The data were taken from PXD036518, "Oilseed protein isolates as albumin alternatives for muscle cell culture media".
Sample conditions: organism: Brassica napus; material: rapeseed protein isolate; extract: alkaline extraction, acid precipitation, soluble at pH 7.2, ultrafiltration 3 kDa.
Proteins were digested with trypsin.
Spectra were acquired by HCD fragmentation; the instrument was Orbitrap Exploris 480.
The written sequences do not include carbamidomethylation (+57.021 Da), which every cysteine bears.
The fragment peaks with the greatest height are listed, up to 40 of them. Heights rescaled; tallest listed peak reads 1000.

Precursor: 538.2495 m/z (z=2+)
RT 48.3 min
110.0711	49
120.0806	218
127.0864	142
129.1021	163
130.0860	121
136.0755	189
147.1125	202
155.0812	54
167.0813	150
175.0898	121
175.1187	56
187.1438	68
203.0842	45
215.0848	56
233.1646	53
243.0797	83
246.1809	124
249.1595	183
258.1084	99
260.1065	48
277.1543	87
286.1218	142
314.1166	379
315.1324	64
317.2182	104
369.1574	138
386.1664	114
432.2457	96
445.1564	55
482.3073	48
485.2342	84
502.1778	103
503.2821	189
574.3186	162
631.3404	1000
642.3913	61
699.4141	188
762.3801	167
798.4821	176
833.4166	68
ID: [Gln->pyro-Glu]-QMAMGAADAVK [confident, 99%]
Chemical formula: C44H74N12O15S2 | Monoisotopic mass: 1074.4838 Da | Precursor error: +0.6 ppm | Share of listed intensity explained: 64% | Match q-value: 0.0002 | Measured neutral mass: 1074.484 Da | Residues whose order the peaks leave open: Q1-M2
Fragment annotation:
129.1021  y1-H2O
130.0860  y1-NH3
147.1125  y1
175.0898  int MA-CO
203.0842  int MA
215.0848  a2
243.0797  b2
246.1809  y2
258.1084  int AAD
260.1065  int AMG
286.1218  a3
314.1166  b3
315.1324  int GAAD
317.2182  y3
432.2457  y4
445.1564  b4
502.1778  b5
503.2821  y5
574.3186  y6
631.3404  y7
762.3801  y8
833.4166  y9